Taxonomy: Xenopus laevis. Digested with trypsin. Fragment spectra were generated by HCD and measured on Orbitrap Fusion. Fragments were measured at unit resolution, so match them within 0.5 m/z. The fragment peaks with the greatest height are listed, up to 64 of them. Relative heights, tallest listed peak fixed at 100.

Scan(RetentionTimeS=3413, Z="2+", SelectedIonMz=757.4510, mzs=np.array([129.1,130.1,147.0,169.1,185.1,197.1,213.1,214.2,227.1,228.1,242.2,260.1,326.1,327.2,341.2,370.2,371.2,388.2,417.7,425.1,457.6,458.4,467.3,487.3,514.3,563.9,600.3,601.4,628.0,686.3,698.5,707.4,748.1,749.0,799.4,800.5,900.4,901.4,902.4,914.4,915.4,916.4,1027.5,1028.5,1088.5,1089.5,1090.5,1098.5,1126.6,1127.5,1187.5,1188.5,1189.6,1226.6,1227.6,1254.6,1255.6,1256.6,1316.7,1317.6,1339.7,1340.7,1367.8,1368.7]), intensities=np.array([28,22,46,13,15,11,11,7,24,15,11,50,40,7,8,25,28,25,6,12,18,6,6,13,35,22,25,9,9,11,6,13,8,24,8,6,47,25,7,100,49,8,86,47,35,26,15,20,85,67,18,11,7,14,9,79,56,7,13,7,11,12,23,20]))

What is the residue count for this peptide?
Residue count: 13.

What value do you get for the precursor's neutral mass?
It comes to 1512.887 Da, via (m/z − 1.00728) × 2.

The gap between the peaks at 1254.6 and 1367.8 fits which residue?
Delta = 113.2; match: leucine or isoleucine (L/I) (residue mass 113.1).

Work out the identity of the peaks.
y1 +K	147.0
y2 +I	260.1
y3 +Q	388.2
y4 +V	487.3
y5 +L	600.3
b2 +IV	213.1
b6	686.3
b7 +I	799.4
b8 +D	914.4
b8^2	457.6
b9 +L	1027.5
b9^2	514.3
b10 +V	1126.6
b10^2	563.9
b11 +Q	1254.6
b11^2	628.0
b12 +I	1367.8
y1-H2O	129.1
y3-H2O	370.2
y3-NH3	371.2
y6-NH3	698.5
a2	185.1
a10	1098.5
a12	1339.7
y5 iso1	601.4
b8 iso1	915.4
b9 iso1	1028.5
b10 iso1	1127.5
b11 iso1	1255.6
b12 iso1	1368.7

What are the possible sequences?
IVTRSEIDLVQIK
Estimated confidence: near certain